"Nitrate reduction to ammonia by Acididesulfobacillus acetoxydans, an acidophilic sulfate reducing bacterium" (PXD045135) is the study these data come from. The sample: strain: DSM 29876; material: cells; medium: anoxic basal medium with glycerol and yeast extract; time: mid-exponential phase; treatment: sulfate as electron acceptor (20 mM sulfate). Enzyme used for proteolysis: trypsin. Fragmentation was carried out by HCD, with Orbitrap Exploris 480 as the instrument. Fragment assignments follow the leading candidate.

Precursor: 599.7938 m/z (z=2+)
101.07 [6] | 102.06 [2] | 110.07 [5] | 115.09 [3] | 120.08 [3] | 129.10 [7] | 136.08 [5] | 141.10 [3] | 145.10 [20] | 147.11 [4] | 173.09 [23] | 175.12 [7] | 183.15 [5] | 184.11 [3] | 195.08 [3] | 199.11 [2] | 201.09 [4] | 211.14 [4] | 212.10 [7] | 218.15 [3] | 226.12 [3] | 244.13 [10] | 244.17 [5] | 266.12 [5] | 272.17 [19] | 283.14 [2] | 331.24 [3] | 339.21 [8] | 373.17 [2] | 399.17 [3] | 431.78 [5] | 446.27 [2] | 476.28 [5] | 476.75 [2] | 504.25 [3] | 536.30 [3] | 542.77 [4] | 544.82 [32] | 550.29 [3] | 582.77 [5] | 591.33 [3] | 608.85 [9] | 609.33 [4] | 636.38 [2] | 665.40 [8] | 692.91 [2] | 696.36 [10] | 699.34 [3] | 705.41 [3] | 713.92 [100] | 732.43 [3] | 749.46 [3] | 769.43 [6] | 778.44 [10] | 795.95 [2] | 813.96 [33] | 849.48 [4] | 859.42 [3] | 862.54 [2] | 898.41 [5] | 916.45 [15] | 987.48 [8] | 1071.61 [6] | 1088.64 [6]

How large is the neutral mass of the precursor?
The calculation (m/z − 1.00728) × 2 returns 1197.573 Da.

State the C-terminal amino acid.
K (lysine).

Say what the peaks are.
ion	m/z
y1 +K	147.11
y2 +A	218.15
y3 +L	331.24
y4 +D	446.27
y5 +Y	609.33
y6 +S	696.36
y7 +Y	859.42
y8 +G	916.45
y9 +A	987.48
y10++ +P	542.77
b2 +NP	212.10
b3 +A	283.14
y1-H2O	129.10
b2-NH3	195.08
b3-NH3	266.12
a2	184.11
Y immonium	136.08

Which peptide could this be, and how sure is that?
NPAGYSYDLAK
P(correct): 0.99

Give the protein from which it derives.
Periplasmic oligopeptide-binding protein (DEACI_1014, A0A8S0WWL1), residues 376 to 386.

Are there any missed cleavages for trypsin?
No missed cleavages.

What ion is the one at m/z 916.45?
The peak at m/z 916.45 is y8: the last 8 residues (GYSYDLAK), charge 1+.